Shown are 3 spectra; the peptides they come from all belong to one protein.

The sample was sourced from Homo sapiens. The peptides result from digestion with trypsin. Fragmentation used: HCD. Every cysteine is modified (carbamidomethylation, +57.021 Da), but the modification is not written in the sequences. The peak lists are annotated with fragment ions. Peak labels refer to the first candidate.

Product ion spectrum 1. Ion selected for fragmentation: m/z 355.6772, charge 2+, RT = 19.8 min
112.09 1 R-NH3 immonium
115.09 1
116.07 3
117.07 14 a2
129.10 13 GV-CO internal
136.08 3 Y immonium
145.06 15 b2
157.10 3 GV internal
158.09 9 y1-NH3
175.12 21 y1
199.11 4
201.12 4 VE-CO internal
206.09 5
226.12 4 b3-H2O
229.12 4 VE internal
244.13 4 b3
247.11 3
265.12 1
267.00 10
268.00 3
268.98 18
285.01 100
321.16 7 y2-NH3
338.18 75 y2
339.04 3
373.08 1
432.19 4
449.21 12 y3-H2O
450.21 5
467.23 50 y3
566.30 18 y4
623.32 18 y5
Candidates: {"SGVEYR": "99%"}

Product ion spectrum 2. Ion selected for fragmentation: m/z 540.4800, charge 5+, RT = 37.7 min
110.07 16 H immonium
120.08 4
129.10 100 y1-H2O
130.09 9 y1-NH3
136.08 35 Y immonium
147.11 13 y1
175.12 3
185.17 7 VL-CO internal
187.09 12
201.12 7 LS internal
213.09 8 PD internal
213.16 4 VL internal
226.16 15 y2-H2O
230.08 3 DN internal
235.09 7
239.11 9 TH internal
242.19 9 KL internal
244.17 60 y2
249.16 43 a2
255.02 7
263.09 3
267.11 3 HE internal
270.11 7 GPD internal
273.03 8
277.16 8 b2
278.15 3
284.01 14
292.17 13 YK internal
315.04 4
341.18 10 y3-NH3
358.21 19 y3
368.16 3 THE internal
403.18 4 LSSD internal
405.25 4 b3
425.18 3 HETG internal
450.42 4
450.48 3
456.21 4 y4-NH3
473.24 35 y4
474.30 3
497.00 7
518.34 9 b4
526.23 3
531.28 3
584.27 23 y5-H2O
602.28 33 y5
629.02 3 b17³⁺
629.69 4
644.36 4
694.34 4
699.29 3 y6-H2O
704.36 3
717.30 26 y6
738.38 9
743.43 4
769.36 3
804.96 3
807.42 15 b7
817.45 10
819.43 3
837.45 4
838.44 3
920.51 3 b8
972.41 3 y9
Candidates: {"IYKLSSDLKVLVTHETGPDEDNPK": "90%"}

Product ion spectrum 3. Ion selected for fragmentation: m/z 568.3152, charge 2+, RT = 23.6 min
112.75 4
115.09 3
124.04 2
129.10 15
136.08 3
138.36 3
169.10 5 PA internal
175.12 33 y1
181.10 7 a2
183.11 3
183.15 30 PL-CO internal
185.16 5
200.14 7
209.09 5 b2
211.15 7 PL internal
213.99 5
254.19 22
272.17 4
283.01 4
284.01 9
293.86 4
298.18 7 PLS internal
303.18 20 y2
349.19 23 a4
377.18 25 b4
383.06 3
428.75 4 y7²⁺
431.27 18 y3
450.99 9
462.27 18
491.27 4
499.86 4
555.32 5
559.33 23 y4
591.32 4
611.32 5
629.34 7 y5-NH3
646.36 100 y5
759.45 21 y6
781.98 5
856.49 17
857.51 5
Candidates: {"(pyro)-QPAPLSQKQR": "99%"}

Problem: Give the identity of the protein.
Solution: Plexin-A4 (PLXNA4, Q9HCM2).